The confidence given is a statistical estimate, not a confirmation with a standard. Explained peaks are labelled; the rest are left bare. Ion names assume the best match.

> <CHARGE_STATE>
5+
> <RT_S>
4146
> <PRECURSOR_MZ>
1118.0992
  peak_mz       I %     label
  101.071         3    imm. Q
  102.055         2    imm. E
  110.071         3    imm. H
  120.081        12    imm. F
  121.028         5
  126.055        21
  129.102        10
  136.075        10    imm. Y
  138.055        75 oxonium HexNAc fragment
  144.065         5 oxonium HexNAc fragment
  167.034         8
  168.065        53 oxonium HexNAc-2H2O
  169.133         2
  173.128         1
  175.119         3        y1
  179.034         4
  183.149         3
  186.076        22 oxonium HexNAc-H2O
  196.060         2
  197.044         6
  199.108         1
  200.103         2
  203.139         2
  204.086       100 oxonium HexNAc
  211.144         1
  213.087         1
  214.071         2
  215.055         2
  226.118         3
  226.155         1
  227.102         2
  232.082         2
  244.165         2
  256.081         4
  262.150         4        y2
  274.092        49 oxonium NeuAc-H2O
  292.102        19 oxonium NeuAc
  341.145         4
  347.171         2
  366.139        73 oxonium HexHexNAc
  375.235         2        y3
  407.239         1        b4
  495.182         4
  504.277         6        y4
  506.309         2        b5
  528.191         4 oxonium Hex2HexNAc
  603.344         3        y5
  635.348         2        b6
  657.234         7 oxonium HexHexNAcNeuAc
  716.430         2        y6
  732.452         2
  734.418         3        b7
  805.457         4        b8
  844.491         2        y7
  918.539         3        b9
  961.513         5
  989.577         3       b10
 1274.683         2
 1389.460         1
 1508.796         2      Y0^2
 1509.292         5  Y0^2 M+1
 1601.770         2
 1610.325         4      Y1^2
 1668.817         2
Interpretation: VVHAVEVALATFNAESN[Glycan:HexNAc5Hex6NeuAc2]GSYLQLVEISR (0.90)
Modifications: an N-glycan of composition HexNAc5Hex6NeuAc2 on N17
Elemental formula: C232H373N43O114
Calculated monoisotopic mass: 5585.4712 Da
Error: -2.1 ppm
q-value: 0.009
Protein's organism: Bos taurus
Neutral mass: 5585.460 Da
Residues the ladder does not order: V1-A4, T11-L21

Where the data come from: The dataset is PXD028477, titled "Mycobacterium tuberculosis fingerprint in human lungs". Species in the dataset: Homo sapiens and Mycobacterium tuberculosis H37Rv. Digestion was done with trypsin. The instrument used was Q Exactive HF-X.